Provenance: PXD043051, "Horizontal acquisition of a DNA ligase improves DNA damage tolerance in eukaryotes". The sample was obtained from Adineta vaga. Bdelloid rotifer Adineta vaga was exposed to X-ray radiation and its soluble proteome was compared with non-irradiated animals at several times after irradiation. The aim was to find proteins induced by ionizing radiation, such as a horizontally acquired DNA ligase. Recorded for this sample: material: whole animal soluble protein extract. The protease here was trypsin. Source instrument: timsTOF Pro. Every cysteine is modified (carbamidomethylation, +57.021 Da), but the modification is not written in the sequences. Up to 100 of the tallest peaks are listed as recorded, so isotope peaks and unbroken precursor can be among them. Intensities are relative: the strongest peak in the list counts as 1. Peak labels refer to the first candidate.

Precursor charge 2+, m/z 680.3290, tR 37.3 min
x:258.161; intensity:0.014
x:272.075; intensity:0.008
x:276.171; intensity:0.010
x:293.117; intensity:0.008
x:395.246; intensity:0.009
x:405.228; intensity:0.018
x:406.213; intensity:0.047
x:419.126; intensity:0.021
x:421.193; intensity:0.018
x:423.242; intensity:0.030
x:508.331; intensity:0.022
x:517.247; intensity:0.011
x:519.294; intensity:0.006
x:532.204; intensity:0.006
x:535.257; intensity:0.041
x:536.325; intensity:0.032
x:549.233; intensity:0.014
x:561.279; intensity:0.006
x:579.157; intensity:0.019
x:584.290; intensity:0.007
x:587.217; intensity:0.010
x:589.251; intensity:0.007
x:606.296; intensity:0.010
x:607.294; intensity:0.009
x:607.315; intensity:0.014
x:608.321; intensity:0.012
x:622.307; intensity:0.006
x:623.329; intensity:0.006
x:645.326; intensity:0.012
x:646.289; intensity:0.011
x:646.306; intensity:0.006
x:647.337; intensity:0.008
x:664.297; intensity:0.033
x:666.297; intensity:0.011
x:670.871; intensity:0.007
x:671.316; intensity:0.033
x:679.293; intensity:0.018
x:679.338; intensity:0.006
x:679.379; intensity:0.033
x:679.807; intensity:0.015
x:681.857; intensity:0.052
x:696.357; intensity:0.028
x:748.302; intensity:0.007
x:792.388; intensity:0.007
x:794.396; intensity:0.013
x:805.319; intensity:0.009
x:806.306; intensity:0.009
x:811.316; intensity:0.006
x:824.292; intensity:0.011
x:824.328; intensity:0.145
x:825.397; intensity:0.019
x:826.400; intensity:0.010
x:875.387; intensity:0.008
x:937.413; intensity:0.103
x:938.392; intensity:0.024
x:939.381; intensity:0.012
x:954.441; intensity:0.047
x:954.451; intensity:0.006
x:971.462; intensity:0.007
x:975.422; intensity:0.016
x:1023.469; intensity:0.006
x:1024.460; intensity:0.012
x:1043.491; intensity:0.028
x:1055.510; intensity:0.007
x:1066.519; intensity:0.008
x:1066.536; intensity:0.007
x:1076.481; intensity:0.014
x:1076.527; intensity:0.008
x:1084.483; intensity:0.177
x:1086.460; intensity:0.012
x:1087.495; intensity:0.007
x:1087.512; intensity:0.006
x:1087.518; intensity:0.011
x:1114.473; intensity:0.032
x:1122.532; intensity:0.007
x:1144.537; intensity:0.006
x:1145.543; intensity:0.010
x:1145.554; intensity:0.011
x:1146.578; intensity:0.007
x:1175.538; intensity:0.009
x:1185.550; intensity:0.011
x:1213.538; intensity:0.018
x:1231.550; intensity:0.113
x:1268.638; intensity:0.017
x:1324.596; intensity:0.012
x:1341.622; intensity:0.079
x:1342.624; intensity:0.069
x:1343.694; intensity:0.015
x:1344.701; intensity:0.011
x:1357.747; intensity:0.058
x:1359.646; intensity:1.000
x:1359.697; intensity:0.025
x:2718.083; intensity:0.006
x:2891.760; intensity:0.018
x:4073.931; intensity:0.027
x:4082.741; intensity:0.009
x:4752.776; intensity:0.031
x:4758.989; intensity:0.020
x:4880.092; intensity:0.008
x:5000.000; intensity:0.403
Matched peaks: b2-H2O = 258.161, b2 = 276.171, a3 = 395.246, b3-H2O = 405.228, y3 = 406.213, CEE internal = 419.126, FLC internal = 421.193, b3 = 423.242, a4 = 508.331, y4-H2O = 517.247, b4-NH3 = 519.294, y4 = 535.257, b4 = 536.325, b8-NH3²⁺ = 549.233, CEEC internal = 579.157, y5-H2O = 646.289, y5 = 664.297, precursor-H2O²⁺ = 671.316, b5 = 696.357, y6 = 824.328, b6 = 825.397, b6 iso1 = 826.400, y7 = 937.413, b7 = 954.441, y8 = 1084.483, b8 = 1114.473, a9 = 1185.550, b9 = 1213.538, y9 = 1231.550, precursor = 1359.646
Proposed sequence: KFFLCEECVK (0.99)
Mods: only the fixed ones | Chemical formula: C61H94N14O17S2 | Explained intensity: 60% | Bond coverage: 9 of 9 | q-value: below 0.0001 | Residues the ladder does not order: none